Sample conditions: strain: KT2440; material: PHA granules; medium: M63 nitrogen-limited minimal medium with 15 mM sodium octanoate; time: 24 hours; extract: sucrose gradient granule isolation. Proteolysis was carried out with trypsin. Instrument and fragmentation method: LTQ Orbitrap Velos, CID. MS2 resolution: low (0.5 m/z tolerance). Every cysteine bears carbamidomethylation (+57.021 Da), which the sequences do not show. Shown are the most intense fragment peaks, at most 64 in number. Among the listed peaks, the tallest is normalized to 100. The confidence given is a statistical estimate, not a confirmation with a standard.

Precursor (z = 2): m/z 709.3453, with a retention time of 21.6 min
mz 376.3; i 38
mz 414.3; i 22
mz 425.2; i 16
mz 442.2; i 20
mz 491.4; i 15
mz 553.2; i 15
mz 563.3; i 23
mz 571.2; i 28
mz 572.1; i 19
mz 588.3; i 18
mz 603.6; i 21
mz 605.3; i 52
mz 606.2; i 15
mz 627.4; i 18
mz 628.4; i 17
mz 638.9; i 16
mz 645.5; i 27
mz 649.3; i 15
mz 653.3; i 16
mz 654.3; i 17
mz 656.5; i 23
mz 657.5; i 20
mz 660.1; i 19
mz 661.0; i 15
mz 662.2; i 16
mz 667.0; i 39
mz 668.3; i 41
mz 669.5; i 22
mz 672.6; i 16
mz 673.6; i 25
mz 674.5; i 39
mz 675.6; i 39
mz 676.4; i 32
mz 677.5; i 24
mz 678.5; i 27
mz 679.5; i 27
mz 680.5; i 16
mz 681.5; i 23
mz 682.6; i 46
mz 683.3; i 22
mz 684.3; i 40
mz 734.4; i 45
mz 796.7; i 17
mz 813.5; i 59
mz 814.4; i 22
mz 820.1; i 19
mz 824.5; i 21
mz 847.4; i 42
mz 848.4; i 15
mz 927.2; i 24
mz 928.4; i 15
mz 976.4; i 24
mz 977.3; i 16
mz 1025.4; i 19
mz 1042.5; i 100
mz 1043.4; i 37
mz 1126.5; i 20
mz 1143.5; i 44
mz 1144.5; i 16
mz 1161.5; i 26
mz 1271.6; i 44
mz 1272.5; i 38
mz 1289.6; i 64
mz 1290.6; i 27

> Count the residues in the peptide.
The peptide has 13 residues.

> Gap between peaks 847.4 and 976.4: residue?
The two peaks differ by 129.0; this matches glutamate (E), residue mass 129.0.

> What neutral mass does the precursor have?
Evaluating 2 × (m/z − 1.00728) gives 1416.676 Da.

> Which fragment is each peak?
- b10, 1042.5
- y12, 1289.6
- b8, 813.5
- y5, 605.3
- y6, 734.4
- b11, 1143.5
- b12, 1271.6
- y7, 847.4
- b7, 684.3
- b12 13C, 1272.5
- y3, 376.3
- b10 13C, 1043.4
- b6, 571.2
- y12 13C, 1290.6
- y12++, 645.5
- y10, 1161.5
- y8, 976.4
- a5, 414.3
- b8 13C, 814.4
- b5, 442.2
- b11-NH3, 1126.5
- b10-NH3, 1025.4
- y5-NH3, 588.3
- b5-NH3, 425.2
- y8 13C, 977.3
- b6-H2O, 553.2
- y5 13C, 606.2
- y7 13C, 848.4

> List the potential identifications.
KGAGQELENDTQK (0.99)

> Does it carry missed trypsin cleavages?
1, on the C-terminal side of K1.

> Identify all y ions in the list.
y3, y5, y6, y7, y8, y10 and y12.